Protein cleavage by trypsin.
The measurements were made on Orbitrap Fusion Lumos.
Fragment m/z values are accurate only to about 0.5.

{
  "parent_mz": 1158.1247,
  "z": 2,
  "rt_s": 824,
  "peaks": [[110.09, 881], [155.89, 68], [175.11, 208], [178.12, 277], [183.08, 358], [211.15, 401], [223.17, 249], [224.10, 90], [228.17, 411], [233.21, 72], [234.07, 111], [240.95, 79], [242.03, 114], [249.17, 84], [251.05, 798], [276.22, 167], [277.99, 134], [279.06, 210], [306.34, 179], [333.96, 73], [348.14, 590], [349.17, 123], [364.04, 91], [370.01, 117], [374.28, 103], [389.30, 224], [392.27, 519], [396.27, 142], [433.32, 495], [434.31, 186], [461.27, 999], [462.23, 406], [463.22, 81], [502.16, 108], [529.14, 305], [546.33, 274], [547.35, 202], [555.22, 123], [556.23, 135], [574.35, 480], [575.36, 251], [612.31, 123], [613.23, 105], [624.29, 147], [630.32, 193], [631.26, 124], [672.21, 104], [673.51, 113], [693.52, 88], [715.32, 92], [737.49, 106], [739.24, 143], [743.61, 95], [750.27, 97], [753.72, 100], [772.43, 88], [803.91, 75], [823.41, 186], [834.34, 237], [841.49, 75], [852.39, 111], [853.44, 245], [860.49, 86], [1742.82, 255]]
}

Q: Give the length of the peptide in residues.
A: It contains 20 residues.

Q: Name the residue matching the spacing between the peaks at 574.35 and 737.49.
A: The residue mass of tyrosine (Y) is 163.06, which matches the gap of 163.14.

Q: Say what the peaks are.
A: 110.09: Imm-H; 175.11: y1; 183.08: a2; 211.15: b2; 276.22: y2; 306.34: b3-18; 389.30: y3; 433.32: a4; 461.27: b4; 462.23: b4 13C; 546.33: a5; 556.23: b5-18; 574.35: b5; 612.31: y5-18; 624.29: y11-18^2; 630.32: y5; 737.49: b6; 743.61: y6; 852.39: b7

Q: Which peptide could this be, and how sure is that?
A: LPLHLYDTPGSTYNLQILTR - secure

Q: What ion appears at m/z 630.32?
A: Peak m/z 630.32 -> y5: the last 5 residues (QILTR), charge 1+.